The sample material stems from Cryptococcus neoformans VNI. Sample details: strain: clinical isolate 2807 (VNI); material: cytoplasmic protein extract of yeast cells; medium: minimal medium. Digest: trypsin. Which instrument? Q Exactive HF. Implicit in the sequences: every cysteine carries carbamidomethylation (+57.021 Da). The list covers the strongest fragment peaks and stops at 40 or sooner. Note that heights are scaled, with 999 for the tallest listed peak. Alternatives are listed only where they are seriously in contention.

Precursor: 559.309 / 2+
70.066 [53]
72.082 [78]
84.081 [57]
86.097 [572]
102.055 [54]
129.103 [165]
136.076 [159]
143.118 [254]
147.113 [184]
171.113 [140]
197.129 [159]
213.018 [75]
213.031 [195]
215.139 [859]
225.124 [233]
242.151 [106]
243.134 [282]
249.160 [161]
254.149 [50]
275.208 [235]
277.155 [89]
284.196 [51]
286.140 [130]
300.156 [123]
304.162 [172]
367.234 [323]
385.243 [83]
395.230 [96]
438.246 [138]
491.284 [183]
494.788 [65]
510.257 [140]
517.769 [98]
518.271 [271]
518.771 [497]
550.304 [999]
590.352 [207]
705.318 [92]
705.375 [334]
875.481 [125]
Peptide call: ELGIDVSEKK, probability 99%
PTMs: none
Formula: C48H84N12O18
Explained intensity: 69%
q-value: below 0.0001
From protein: dTDP-4-dehydrorhamnose reductase (CNAG_03725, J9VII7)
Position in protein: 281-290
Measured neutral mass: 1116.603 Da
Order taken from the database: S7-E8
Peak labels:
m/z 550.304: parent-H2O^2
m/z 215.139: a2
m/z 86.097: imm L/I
m/z 705.375: y6
m/z 243.134: b2
m/z 143.118: int. LG-CO
m/z 275.208: y2
m/z 225.124: b2-H2O
m/z 590.352: y5
m/z 147.113: y1
m/z 491.284: y4
m/z 129.103: y1-H2O
m/z 171.113: int. LG
m/z 510.257: b5-H2O
m/z 438.246: y8^2
m/z 286.140: int. GID
m/z 875.481: y8
m/z 300.156: b3
m/z 395.230: b4-H2O
m/z 72.082: imm V
m/z 494.788: y9^2
m/z 84.081: imm K-NH3
m/z 102.055: a1
m/z 284.196: int. LGI